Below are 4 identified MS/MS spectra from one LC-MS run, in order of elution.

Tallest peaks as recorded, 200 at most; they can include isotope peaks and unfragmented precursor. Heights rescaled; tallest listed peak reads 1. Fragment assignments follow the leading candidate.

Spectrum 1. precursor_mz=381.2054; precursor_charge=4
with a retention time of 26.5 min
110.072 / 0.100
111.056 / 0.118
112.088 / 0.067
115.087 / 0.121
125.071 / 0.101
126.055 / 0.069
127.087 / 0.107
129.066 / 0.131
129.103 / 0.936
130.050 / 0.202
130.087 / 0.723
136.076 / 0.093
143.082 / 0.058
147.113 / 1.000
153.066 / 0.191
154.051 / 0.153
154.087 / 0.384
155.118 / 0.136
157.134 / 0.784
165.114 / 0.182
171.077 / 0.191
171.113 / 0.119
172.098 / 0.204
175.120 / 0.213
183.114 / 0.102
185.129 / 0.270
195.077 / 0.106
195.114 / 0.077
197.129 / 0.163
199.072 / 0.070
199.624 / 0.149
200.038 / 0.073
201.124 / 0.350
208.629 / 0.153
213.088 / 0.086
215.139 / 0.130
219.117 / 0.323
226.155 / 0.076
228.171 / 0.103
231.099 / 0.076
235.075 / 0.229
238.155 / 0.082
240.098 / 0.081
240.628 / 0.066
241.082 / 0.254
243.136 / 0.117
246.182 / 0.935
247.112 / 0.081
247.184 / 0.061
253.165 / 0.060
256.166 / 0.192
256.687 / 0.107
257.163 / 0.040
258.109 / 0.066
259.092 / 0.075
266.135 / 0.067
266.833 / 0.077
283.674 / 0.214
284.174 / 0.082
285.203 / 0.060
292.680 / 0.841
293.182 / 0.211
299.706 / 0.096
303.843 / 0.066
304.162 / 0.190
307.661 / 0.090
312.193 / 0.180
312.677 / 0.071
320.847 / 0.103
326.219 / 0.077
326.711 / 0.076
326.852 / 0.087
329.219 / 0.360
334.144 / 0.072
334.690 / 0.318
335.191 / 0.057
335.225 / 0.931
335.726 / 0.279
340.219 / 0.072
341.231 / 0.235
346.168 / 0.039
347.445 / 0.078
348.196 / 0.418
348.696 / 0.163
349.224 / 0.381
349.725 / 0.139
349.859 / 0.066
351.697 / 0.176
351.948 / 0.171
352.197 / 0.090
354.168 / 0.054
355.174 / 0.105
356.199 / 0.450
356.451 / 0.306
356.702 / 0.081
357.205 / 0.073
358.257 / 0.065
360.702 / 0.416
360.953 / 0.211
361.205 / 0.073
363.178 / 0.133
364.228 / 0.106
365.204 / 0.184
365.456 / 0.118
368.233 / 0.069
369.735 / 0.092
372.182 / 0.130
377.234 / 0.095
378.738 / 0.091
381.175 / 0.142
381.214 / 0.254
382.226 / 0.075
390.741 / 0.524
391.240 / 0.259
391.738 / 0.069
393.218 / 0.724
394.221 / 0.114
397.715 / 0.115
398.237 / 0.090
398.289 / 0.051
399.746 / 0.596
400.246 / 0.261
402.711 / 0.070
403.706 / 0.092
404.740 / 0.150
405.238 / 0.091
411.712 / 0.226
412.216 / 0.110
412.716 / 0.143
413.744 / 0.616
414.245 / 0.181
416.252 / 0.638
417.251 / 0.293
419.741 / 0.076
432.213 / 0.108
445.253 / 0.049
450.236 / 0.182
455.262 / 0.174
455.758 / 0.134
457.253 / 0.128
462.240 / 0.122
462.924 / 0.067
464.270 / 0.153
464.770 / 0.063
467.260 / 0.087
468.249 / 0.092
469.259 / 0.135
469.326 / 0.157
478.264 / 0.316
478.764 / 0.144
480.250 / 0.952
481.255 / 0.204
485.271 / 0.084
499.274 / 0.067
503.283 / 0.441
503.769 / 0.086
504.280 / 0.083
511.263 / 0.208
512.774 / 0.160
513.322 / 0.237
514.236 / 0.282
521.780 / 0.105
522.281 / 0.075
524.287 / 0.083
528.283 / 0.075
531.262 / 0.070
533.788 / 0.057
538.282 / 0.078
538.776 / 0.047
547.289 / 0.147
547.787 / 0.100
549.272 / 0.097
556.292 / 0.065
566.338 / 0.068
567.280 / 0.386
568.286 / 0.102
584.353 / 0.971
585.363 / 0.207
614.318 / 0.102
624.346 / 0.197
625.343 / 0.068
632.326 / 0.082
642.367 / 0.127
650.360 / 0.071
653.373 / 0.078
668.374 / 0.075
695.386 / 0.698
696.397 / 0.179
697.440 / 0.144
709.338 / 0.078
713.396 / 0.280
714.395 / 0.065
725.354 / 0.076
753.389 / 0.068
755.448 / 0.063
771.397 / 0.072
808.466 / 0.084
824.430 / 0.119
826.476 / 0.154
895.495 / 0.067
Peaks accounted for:
147.113 y1 +K
246.182 y2 +V
393.218 y3 +M[Oxidation]
480.250 y4 +S
240.628 y4 2+
567.280 y5 +S
185.129 b2 +AL
341.231 b3 +R
469.326 b4 +K
584.353 b5 +D
292.680 b5 2+
697.440 b6 +I
349.224 b6 2+
826.476 b7 +E
413.744 b7 2+
478.264 b8 2+ +E
521.780 b9 2+ +S
129.103 y1-H2O
130.087 y1-NH3
228.171 y2-H2O
329.219 y3-CH4SO
416.252 y4-CH4SO
462.240 y4-H2O
208.629 y4-CH4SO 2+
503.283 y5-CH4SO
549.272 y5-H2O
632.326 y6-CH4SO
566.338 b5-H2O
283.674 b5-H2O 2+
340.219 b6-H2O 2+
808.466 b7-H2O
404.740 b7-H2O 2+
469.259 b8-H2O 2+
512.774 b9-H2O 2+
556.292 b10-H2O 2+
157.134 a2
365.204 p-CH4SO 4+
334.144 internal SM[Oxidation]V
398.289 internal LRK
112.088 Imm-R-NH3
247.184 y2 isotope
284.174 b5-H2O 2+ isotope
293.182 b5 2+ isotope
349.725 b6 2+ isotope
365.456 p-CH4SO 4+ isotope
394.221 y3 isotope
405.238 b7-H2O 2+ isotope
414.245 b7 2+ isotope
417.251 y4-CH4SO isotope
478.764 b8 2+ isotope
481.255 y4 isotope
522.281 b9 2+ isotope
568.286 y5 isotope
Match: ALRKDIEESSM[Oxidation]VK
Match confidence: 0.99
Alternative assignments: none close
Formula: C63H112N18O23S | Precursor mass error: +3.7 ppm | Source protein: Neurofilament medium polypeptide (Nefm, P08553)

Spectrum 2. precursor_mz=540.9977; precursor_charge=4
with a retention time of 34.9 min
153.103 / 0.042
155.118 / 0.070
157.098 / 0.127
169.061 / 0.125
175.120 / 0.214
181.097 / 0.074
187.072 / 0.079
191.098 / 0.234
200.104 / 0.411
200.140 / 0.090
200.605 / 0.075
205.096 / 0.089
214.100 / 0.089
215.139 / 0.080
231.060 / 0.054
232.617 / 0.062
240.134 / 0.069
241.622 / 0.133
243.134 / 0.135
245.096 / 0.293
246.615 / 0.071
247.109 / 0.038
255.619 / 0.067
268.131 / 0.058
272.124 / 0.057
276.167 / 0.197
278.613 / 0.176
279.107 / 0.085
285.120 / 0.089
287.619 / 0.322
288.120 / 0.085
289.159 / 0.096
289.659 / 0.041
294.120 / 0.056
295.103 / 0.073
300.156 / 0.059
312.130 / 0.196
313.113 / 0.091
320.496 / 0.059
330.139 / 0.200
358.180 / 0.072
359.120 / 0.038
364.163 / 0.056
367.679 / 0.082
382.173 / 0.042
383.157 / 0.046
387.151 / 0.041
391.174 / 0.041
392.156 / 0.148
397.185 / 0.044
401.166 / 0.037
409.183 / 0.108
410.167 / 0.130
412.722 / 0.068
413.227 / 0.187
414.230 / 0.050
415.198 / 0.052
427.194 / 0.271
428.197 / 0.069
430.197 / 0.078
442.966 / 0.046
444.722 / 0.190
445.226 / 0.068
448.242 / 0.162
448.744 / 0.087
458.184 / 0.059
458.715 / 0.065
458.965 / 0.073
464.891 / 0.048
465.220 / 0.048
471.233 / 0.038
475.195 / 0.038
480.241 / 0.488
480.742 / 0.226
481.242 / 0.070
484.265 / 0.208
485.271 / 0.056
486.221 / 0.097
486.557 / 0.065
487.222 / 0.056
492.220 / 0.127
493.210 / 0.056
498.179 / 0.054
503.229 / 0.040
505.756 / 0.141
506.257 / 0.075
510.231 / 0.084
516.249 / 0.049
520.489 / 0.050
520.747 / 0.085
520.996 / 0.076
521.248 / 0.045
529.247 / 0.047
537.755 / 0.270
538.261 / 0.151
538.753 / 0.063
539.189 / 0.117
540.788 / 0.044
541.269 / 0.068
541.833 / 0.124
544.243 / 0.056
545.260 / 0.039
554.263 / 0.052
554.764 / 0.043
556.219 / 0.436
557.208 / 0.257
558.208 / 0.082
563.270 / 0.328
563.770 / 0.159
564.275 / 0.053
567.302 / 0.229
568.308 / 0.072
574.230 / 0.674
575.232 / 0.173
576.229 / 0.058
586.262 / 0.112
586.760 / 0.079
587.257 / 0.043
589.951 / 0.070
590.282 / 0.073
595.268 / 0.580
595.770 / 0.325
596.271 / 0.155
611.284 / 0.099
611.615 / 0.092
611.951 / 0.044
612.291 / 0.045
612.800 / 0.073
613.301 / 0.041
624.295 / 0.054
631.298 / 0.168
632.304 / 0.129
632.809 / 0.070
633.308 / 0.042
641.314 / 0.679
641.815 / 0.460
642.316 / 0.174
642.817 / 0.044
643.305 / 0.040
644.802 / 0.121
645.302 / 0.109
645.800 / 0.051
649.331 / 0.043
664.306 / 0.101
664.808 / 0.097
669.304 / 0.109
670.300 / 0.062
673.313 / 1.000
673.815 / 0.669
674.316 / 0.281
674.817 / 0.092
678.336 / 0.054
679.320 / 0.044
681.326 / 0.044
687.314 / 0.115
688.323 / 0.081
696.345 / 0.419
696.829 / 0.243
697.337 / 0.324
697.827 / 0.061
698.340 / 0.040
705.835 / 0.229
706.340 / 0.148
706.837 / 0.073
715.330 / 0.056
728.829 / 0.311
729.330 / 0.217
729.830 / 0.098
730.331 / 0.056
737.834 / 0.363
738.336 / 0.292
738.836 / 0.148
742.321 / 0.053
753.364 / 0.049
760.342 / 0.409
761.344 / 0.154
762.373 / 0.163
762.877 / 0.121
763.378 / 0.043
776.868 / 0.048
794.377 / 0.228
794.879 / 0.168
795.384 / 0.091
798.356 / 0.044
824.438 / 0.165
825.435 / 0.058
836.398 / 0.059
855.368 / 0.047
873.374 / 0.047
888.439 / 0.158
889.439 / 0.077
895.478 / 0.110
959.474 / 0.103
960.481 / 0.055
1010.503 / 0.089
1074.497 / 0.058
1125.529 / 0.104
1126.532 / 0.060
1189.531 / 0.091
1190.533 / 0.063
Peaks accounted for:
175.120 y1 +R
276.167 y2 +T
413.227 y3 +H
484.265 y4 +A
631.298 y5 +M[Oxidation]
760.342 y6 +E
888.439 y7 +K
444.722 y7 2+
959.474 y8 +A
480.241 y8 2+
320.496 y8 3+
1074.497 y9 +D
537.755 y9 2+
1189.531 y10 +D
595.268 y10 2+
397.185 y10 3+
644.802 y11 2+ +V
673.313 y12 2+ +G
737.834 y13 2+ +E
492.220 y13 3+
794.377 y14 2+ +I
611.284 y16 3+ +PM[Oxidation]
330.139 b4
427.194 b5 +P
574.230 b6 +M[Oxidation]
687.314 b7 +I
873.374 b9 +EG
567.302 y5-CH4SO
696.345 y6-CH4SO
824.438 y7-CH4SO
412.722 y7-CH4SO 2+
895.478 y8-CH4SO
448.242 y8-CH4SO 2+
471.233 y8-H2O 2+
1010.503 y9-CH4SO
505.756 y9-CH4SO 2+
529.247 y9-NH3 2+
1125.529 y10-CH4SO
563.270 y10-CH4SO 2+
586.262 y10-H2O 2+
612.800 y11-CH4SO 2+
641.314 y12-CH4SO 2+
664.306 y12-H2O 2+
705.835 y13-CH4SO 2+
728.829 y13-H2O 2+
762.373 y14-CH4SO 2+
169.061 b2-NH3
312.130 b4-H2O
313.113 b4-NH3
409.183 b5-H2O
410.167 b5-NH3
510.231 b6-CH4SO
556.219 b6-H2O
557.208 b6-NH3
669.304 b7-H2O
855.368 b9-H2O
157.098 internal GV
187.072 internal EG
200.140 internal AK
215.139 internal IE-CO
231.060 internal DD
243.134 internal IE
245.096 internal PM[Oxidation]
272.124 internal GVD
300.156 internal IEG
358.180 internal PM[Oxidation]I
387.151 internal GVDD
401.166 internal EGVD
430.197 internal DDAK
487.222 internal PM[Oxidation]IE
544.243 internal PM[Oxidation]IEG
414.230 y3 isotope
428.197 b5 isotope
445.226 y7 2+ isotope
448.744 y8-CH4SO 2+ isotope
480.742 y8 2+ isotope
481.242 y8 2+ 2nd isotope
485.271 y4 isotope
506.257 y9-CH4SO 2+ isotope
538.261 y9 2+ isotope
558.208 b6-NH3 isotope
563.770 y10-CH4SO 2+ isotope
564.275 y10-CH4SO 2+ 2nd isotope
568.308 y5-CH4SO isotope
575.232 b6 isotope
576.229 b6 2nd isotope
586.760 y10-H2O 2+ isotope
587.257 y10-H2O 2+ 2nd isotope
595.770 y10 2+ isotope
596.271 y10 2+ 2nd isotope
611.615 y16 3+ isotope
611.951 y16 3+ 2nd isotope
612.291 y16 3+ 3rd isotope
613.301 y11-CH4SO 2+ isotope
632.304 y5 isotope
633.308 y5 2nd isotope
641.815 y12-CH4SO 2+ isotope
642.316 y12-CH4SO 2+ 2nd isotope
642.817 y12-CH4SO 2+ 3rd isotope
645.302 y11 2+ isotope
645.800 y11 2+ 2nd isotope
664.808 y12-H2O 2+ isotope
673.815 y12 2+ isotope
674.316 y12 2+ 2nd isotope
674.817 y12 2+ 3rd isotope
688.323 b7 isotope
706.340 y13-CH4SO 2+ isotope
706.837 y13-CH4SO 2+ 2nd isotope
729.330 y13-H2O 2+ isotope
729.830 y13-H2O 2+ 2nd isotope
730.331 y13-H2O 2+ 3rd isotope
738.336 y13 2+ isotope
738.836 y13 2+ 2nd isotope
761.344 y6 isotope
762.877 y14-CH4SO 2+ isotope
763.378 y14-CH4SO 2+ 2nd isotope
794.879 y14 2+ isotope
795.384 y14 2+ 2nd isotope
825.435 y7-CH4SO isotope
889.439 y7 isotope
960.481 y8 isotope
1126.532 y10-CH4SO isotope
1190.533 y10 isotope
Match: QGGSPM[Oxidation]IEGVDDAKEM[Oxidation]AHTR
Match confidence: 0.99
Alternative assignments: none close
Formula: C86H141N27O34S2 | Precursor mass error: +1.9 ppm | Source protein: Unconventional myosin-Va (Myo5a, Q99104)

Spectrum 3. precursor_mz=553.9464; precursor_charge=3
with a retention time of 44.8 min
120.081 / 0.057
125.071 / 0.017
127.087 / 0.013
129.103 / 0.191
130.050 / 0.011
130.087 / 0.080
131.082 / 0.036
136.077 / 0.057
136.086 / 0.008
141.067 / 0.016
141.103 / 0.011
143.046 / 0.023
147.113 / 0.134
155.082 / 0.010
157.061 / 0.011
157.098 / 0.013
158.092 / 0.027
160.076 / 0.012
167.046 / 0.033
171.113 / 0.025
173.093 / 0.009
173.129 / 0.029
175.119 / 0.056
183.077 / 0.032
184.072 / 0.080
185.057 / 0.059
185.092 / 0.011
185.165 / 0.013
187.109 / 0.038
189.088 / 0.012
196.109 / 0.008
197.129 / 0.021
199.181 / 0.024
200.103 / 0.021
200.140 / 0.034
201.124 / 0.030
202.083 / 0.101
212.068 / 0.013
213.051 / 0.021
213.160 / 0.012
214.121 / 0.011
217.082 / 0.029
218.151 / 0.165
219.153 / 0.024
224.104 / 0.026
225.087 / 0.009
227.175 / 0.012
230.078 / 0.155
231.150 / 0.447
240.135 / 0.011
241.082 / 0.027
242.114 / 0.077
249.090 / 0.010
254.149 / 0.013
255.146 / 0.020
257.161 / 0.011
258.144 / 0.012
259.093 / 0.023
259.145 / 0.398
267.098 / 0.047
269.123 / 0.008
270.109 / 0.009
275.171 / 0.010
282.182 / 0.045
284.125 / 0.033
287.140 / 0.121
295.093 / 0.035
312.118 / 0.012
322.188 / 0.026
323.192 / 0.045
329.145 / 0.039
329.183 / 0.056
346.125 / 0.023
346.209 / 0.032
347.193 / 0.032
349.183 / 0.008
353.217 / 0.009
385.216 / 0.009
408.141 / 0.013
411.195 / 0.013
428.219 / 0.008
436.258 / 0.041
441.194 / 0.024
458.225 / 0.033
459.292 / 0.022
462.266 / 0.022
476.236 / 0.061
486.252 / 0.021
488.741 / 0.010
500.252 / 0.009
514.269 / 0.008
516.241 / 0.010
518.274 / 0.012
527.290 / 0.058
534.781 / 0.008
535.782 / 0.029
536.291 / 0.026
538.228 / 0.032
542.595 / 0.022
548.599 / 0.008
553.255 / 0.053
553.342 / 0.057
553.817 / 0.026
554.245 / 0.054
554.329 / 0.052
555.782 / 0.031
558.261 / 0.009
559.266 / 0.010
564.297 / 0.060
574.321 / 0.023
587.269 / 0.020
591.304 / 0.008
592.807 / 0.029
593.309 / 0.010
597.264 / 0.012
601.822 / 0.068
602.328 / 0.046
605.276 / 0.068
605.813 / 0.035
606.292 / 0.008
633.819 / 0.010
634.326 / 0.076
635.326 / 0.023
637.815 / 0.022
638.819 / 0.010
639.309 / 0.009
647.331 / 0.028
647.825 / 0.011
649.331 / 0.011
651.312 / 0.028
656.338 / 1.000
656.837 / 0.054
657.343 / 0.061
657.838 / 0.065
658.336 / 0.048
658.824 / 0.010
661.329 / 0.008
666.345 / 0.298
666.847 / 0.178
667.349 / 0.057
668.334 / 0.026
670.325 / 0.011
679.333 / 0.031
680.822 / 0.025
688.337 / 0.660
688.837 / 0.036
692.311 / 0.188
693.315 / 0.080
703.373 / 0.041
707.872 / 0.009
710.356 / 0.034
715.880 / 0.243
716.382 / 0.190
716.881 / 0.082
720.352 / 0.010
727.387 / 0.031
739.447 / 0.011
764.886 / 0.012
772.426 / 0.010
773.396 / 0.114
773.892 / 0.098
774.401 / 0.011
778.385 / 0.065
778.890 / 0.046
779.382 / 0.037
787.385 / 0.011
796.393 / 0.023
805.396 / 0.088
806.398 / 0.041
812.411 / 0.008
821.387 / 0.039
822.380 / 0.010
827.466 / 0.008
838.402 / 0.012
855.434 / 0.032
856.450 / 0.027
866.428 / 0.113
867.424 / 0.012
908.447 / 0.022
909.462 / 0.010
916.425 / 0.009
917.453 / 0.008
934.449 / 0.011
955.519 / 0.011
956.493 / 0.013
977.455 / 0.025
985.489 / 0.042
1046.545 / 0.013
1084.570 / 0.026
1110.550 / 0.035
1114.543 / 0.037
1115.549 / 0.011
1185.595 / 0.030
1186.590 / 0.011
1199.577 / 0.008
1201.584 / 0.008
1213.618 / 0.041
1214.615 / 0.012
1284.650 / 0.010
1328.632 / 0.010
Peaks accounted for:
147.113 y1 +K
218.151 y2 +A
347.193 y3 +E
476.236 y4 +E
605.276 y5 +E
692.311 y6 +S
805.396 y7 +L
1046.545 y9 +LQ
601.822 y10 2+ +R
666.345 y11 2+ +E
715.880 y12 2+ +V
773.396 y13 2+ +D
230.078 b2 +ND
329.145 b3 +V
855.434 b7
428.219 b7 2+
592.807 b10 2+ +LSE
129.103 y1-H2O
130.087 y1-NH3
200.140 y2-H2O
201.124 y2-NH3
329.183 y3-H2O
458.225 y4-H2O
587.269 y5-H2O
787.385 y7-H2O
916.425 y8-NH3
657.838 y11-NH3 2+
764.886 y13-NH3 2+
212.068 b2-H2O
213.051 b2-NH3
312.118 b3-NH3
597.264 b5-NH3
838.402 b7-NH3
202.083 a2
346.125 internal SEE
219.153 y2 isotope
593.309 b10 2+ isotope
602.328 y10 2+ isotope
658.336 y11-NH3 2+ isotope
666.847 y11 2+ isotope
667.349 y11 2+ 2nd isotope
693.315 y6 isotope
716.382 y12 2+ isotope
716.881 y12 2+ 2nd isotope
773.892 y13 2+ isotope
806.398 y7 isotope
Match: NDVERLQLSEEEAK
Match confidence: 0.99
Alternative assignments: none close
Formula: C68H114N20O28 | Precursor mass error: +3.7 ppm | Source protein: Unconventional myosin-Va (Myo5a, Q99104)

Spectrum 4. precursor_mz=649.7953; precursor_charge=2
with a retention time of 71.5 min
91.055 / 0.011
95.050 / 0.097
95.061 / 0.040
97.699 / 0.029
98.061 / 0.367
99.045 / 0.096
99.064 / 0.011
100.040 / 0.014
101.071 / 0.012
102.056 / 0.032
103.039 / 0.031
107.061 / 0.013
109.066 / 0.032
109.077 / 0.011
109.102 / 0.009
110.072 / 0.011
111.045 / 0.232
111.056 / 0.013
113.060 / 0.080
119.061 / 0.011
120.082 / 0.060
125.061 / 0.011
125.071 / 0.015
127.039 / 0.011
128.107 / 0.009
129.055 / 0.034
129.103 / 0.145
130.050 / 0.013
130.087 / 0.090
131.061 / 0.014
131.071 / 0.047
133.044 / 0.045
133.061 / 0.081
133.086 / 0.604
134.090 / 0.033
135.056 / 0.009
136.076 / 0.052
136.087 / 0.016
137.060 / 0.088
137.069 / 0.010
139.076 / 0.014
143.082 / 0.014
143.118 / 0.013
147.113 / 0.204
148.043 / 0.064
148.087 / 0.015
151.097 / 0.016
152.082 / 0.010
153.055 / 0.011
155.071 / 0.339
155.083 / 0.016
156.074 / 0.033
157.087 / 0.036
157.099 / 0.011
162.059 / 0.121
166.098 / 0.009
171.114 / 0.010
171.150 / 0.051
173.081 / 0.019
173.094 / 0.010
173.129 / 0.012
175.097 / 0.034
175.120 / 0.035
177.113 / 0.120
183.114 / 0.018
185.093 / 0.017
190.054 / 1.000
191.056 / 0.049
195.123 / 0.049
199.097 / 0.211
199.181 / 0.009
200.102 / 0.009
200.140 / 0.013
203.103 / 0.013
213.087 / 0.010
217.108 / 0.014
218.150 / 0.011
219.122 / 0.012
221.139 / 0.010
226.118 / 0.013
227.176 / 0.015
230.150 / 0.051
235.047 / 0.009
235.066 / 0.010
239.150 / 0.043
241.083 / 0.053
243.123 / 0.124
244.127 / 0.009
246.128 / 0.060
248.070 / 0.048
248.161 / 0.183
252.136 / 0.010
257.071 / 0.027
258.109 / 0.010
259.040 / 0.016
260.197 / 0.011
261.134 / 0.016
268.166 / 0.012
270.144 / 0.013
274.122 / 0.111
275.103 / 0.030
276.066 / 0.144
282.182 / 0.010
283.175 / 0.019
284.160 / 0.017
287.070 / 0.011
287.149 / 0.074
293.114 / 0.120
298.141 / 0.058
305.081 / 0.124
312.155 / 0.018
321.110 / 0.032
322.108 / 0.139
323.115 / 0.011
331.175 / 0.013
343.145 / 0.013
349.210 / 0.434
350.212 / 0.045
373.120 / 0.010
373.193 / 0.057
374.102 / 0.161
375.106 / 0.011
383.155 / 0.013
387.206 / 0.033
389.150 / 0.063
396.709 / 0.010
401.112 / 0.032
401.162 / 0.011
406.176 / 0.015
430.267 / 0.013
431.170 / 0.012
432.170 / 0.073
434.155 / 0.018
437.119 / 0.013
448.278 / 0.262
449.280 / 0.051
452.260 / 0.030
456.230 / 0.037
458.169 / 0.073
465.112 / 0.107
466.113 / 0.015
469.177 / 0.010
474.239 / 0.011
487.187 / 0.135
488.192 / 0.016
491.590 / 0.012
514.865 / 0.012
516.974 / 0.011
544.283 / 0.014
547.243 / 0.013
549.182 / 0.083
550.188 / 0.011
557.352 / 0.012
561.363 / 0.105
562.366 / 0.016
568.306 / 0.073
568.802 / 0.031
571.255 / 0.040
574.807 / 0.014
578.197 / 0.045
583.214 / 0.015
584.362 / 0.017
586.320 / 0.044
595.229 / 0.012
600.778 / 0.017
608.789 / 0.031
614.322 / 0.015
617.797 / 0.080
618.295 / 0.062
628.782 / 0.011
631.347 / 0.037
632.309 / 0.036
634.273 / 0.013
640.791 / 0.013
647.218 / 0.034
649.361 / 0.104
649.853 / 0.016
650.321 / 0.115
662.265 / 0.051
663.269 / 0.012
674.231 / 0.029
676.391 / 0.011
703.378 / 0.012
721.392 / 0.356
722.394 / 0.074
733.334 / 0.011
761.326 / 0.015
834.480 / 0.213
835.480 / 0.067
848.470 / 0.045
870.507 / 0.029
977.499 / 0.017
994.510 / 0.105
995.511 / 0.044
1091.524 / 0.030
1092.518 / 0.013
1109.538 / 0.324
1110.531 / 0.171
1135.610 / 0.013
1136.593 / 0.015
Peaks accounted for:
147.113 y1 +K
248.161 y2 +T
349.210 y3 +T
448.278 y4 +V
561.363 y5 +I
721.392 y6 +C[Carbamidomethyl]
834.480 y7 +L
994.510 y8 +C[Carbamidomethyl]
1109.538 y9 +D
190.054 b1 +[Acetyl]-M[Oxidation]
305.081 b2 +D
465.112 b3 +C[Carbamidomethyl]
578.197 b4 +L
129.103 y1-H2O
130.087 y1-NH3
230.150 y2-H2O
430.267 y4-H2O
703.378 y6-H2O
1091.524 y9-H2O
241.083 b2-CH4SO
287.070 b2-H2O
401.112 b3-CH4SO
674.231 b5-CH4SO
162.059 a1
437.119 a3
617.797 p-CH4SO 2+
640.791 p-H2O 2+
373.193 internal C[Carbamidomethyl]IV
387.206 internal LC[Carbamidomethyl]I
389.150 internal DC[Carbamidomethyl]L
434.155 internal C[Carbamidomethyl]LC[Carbamidomethyl]
474.239 internal C[Carbamidomethyl]IVT
549.182 internal DC[Carbamidomethyl]LC[Carbamidomethyl]
133.044 Imm-C(cam)
191.056 b1 isotope
350.212 y3 isotope
449.280 y4 isotope
466.113 b3 isotope
550.188 internal DC[Carbamidomethyl]LC[Carbamidomethyl] isotope
562.366 y5 isotope
618.295 p-CH4SO 2+ isotope
722.394 y6 isotope
835.480 y7 isotope
995.511 y8 isotope
1092.518 y9-H2O isotope
1110.531 y9 isotope
Match: [Acetyl]-M[Oxidation]DC[Carbamidomethyl]LC[Carbamidomethyl]IVTTK
Match confidence: 0.99
Alternative assignments: none close
Formula: C52H91N13O19S3 | Precursor mass error: +3.4 ppm

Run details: Organisms in this study: Homo sapiens and Mus musculus. Sample details: material: cortex; genotype: wild type; treatment: immunoprecipitation with anti-CUL3; time: adult; extract: immunoprecipitate. Proteins were proteolysed with trypsin. These are HCD spectra acquired on Q Exactive.